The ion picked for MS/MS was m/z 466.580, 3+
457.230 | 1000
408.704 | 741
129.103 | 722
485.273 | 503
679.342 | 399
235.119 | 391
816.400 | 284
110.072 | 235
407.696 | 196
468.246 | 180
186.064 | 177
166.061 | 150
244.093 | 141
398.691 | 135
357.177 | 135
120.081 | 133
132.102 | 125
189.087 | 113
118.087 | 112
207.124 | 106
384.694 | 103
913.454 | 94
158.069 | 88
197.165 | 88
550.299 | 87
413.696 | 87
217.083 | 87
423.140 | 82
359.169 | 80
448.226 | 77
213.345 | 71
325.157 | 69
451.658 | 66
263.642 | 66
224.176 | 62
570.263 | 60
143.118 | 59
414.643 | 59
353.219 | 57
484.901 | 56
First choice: KLQDPHEREFV
Reliability: high
Modified residues: none; Chemical formula: C62H96N18O19; Theoretical neutral mass: 1396.7099 Da; Share of listed intensity explained: 64%; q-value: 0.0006; Source protein: SWI/SNF-related matrix-associated actin-dependent regulator of chromatin subfamily D member 1 (SMARCD1, Q96GM5); Location: 327-337; Species: Homo sapiens; Order not fixed by the main ion series: K1-D4, R8-F10
Fragment annotation: 110.072: imm H, 118.087: y1, 120.081: imm F, 207.124: internal-PH-CO, 224.176: b2-H2O, 235.119: internal-PH, 244.093: internal-QD, 353.219: b3-NH3, 357.177: internal-LQD, 408.704: y6 2+, 448.226: y7-H2O 2+, 457.230: y7 2+, 468.246: b4-NH3, 485.273: b4, 550.299: y4, 570.263: y9-NH3 2+, 679.342: y5, 816.400: y6, 913.454: y7

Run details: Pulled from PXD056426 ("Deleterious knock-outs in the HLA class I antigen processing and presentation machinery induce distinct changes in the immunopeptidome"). The sample was taken from Homo sapiens. Conditions of this sample: strain: HAP1; material: cultured cells; extract: HLA class I immunopeptides (W6/32 immunoprecipitation). Take into account that no protease digestion was applied to these peptides. The spectra come from Q Exactive HF, and fragmentation was by HCD.